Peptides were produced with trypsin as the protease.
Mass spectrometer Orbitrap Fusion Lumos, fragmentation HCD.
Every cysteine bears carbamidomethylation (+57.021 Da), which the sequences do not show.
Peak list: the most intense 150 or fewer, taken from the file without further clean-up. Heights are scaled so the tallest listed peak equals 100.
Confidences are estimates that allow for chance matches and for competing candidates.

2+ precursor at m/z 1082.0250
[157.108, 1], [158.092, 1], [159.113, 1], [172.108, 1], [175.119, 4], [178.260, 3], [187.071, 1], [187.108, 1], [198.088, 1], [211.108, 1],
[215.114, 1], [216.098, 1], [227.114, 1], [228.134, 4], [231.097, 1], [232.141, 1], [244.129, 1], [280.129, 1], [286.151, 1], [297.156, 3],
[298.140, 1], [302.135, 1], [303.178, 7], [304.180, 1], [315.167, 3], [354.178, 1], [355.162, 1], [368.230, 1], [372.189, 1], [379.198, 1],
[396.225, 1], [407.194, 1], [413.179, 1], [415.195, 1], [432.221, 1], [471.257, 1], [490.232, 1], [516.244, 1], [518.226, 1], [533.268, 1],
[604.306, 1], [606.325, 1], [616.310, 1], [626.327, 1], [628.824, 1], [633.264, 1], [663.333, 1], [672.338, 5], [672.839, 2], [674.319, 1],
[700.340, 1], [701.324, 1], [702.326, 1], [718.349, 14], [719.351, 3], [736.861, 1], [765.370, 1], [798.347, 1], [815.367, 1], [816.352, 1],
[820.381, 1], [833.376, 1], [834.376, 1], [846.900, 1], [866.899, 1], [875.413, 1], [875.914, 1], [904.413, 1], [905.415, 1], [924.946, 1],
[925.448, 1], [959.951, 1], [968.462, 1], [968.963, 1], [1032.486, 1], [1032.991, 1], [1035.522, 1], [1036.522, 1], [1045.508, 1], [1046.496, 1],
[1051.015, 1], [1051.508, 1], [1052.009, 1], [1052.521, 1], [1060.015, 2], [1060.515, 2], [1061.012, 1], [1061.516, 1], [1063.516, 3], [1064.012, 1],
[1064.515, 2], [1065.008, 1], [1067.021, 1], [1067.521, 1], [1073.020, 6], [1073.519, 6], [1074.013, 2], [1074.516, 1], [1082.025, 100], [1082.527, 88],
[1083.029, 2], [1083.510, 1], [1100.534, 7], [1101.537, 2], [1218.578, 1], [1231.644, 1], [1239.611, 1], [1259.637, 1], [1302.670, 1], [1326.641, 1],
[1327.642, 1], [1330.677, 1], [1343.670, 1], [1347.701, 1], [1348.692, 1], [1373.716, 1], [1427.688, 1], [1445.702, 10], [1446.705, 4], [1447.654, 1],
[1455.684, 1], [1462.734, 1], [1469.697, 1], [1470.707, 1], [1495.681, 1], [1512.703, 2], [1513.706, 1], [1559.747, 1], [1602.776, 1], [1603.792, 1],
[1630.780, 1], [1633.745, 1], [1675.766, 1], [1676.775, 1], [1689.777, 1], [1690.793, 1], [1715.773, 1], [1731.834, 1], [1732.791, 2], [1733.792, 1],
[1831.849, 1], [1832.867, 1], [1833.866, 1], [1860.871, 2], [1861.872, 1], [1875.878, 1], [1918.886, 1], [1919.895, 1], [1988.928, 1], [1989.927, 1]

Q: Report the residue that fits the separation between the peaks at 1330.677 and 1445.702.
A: It works out to 115.025, which fits aspartate (D) (residue mass 115.027).

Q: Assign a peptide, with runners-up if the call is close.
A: VQSVGYGESRPVADNATEAGR
ID confidence: 0.99

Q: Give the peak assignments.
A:
y1: 175.119
y2: 232.141
y3: 303.178
y4: 432.221
y5: 533.268
y6: 604.306
y7: 718.349
y8: 833.376
y9: 904.413
y11: 1100.534
y12 2+: 628.824
y13: 1343.670
y13 2+: 672.338
y14 2+: 736.861
y15 2+: 765.370
y16 2+: 846.900
y17 2+: 875.413
y18 2+: 924.946
y19 2+: 968.462
y20 2+: 1032.486
b2: 228.134
b3: 315.167
b5: 471.257
b8: 820.381
b10: 1063.516
b12: 1259.637
b13: 1330.677
b14: 1445.702
b15: 1559.747
b16: 1630.780
b17: 1731.834
b18: 1860.871
b20: 1988.928
y1-H2O: 157.108
y1-NH3: 158.092
y2-NH3: 215.114
y3-NH3: 286.151
y4-NH3: 415.195
y5-NH3: 516.244
y7-H2O: 700.340
y7-NH3: 701.324
y8-H2O: 815.367
y8-NH3: 816.352
y12-NH3: 1239.611
y13-NH3: 1326.641
y13-H2O 2+: 663.333
y14-NH3: 1455.684
y15-NH3: 1512.703
y16-NH3: 1675.766
y17-NH3: 1732.791
y17-NH3 2+: 866.899
y18-NH3: 1831.849
y19-NH3: 1918.886
y19-NH3 2+: 959.951
b2-NH3: 211.108
b3-H2O: 297.156
b3-NH3: 298.140
b4-H2O: 396.225
b6-H2O: 616.310
b7-NH3: 674.319
b10-H2O: 1045.508
b10-NH3: 1046.496
b14-H2O: 1427.688
a10: 1035.522
a12: 1231.644
a18: 1832.867
precursor-H2O 2+: 1073.020
precursor 2+: 1082.025
int SV-CO: 159.113
int GE: 187.071
int SV: 187.108
int QS-H2O: 198.088
int QS: 216.098
int TE: 231.097
int SVG: 244.129
int ATE: 302.135
int QSVG: 372.189
int SVGY: 407.194
y3 iso1: 304.180
y13 2+ iso1: 672.839
y7-NH3 iso1: 702.326
y7 iso1: 719.351
y8 iso1: 834.376
y17 2+ iso1: 875.914
y9 iso1: 905.415
y18 2+ iso1: 925.448
y19 2+ iso1: 968.963
y20 2+ iso1: 1032.991
a10 iso1: 1036.522
b10 iso1: 1064.515
precursor-H2O 2+ iso1: 1073.519
precursor-H2O 2+ iso2: 1074.013
precursor-H2O 2+ iso3: 1074.516
precursor 2+ iso1: 1082.527
precursor 2+ iso2: 1083.029
y11 iso1: 1101.537
y13-NH3 iso1: 1327.642
b14 iso1: 1446.705
y15-NH3 iso1: 1513.706
y16-NH3 iso1: 1676.775
y17-NH3 iso1: 1733.792
a18 iso1: 1833.866
b18 iso1: 1861.872
y19-NH3 iso1: 1919.895
b20 iso1: 1989.927

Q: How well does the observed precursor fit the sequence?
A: Compared with the calculated m/z (1082.0249), the error amounts to +0.1 ppm.